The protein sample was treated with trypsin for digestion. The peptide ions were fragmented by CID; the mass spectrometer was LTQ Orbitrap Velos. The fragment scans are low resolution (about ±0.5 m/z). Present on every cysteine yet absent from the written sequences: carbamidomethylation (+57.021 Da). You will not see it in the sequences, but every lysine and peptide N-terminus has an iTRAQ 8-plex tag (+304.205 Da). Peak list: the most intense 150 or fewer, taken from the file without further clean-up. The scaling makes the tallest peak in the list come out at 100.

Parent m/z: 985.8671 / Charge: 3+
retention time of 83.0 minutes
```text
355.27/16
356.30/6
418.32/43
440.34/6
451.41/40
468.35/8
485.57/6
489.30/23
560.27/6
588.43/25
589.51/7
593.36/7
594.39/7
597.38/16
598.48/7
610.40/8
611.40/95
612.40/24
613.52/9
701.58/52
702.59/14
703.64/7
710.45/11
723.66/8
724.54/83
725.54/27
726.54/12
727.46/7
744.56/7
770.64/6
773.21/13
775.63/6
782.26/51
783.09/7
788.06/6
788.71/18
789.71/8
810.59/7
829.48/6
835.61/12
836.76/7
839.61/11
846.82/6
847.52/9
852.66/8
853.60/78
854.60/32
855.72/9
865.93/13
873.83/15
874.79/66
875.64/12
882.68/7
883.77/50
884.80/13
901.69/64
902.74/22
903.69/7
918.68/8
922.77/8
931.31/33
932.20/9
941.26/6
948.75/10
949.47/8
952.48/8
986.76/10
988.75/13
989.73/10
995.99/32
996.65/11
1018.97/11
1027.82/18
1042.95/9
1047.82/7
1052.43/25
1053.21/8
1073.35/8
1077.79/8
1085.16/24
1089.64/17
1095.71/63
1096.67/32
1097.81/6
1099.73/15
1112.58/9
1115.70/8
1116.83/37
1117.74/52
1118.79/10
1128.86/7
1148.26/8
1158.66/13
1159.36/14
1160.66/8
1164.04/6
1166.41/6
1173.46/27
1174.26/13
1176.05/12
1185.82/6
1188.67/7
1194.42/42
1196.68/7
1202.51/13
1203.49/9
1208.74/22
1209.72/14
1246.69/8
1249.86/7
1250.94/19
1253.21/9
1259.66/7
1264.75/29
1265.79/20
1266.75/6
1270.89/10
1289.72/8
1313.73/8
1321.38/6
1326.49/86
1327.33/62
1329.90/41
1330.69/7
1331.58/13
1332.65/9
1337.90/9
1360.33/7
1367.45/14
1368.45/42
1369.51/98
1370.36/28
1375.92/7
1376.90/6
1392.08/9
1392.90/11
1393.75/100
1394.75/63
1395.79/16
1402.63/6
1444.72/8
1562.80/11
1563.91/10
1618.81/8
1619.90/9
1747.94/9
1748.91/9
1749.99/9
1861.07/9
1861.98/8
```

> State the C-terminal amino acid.
Lysine (K)

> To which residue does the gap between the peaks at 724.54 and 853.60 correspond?
Difference 129.06, in line with glutamate (E) (residue mass 129.04).

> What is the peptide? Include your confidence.
#1 IAVLSLSEM(ox)EPQELELELCK (99%)

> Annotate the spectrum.
451.41 y(1)
611.40 y(2)
724.54 y(3)
853.60 y(4)
1095.71 y(6)
1208.74 y(7)
1337.90 y(8)
1562.80 y(10)
782.26 y(10)(2+)
846.82 y(11)(2+)
418.32 b(1)
588.43 b(3)
701.58 b(4)
788.71 b(5)
901.69 b(6)
988.75 b(7)
1117.74 b(8)
1264.75 b(9)
1393.75 b(10)
1747.94 b(13)
874.79 b(13)(2+)
1861.07 b(14)
931.31 b(14)(2+)
995.99 b(15)(2+)
1052.43 b(16)(2+)
1116.83 b(17)(2+)
1173.46 b(18)(2+)
1253.21 b(19)(2+)
593.36 y(2)-H2O
770.64 b(5)-H2O
1099.73 b(8)-H2O
1246.69 b(9)-H2O
1375.92 b(10)-H2O
589.51 b(3)+i
612.40 y(2)+i
702.59 b(4)+i
725.54 y(3)+i
789.71 b(5)+i
854.60 y(4)+i
902.74 b(6)+i
989.73 b(7)+i
1096.67 y(6)+i
1118.79 b(8)+i
1209.72 y(7)+i
1265.79 b(9)+i
1376.90 b(10)-H2O+i
1394.75 b(10)+i
1563.91 y(10)+i
1748.91 b(13)+i
1861.98 b(14)+i

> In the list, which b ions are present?
b1, b3, b4, b5, b6, b7, b8, b9, b10, b13, b14, b15, b16, b17, b18 and b19.

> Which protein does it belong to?
Inositol polyphosphate-5-phosphatase F (Inpp5f, A0A8I5ZLP4, Rattus norvegicus), residues 99 to 118 (not unique: other genes encoding it, 1).

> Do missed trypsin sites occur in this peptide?
None present.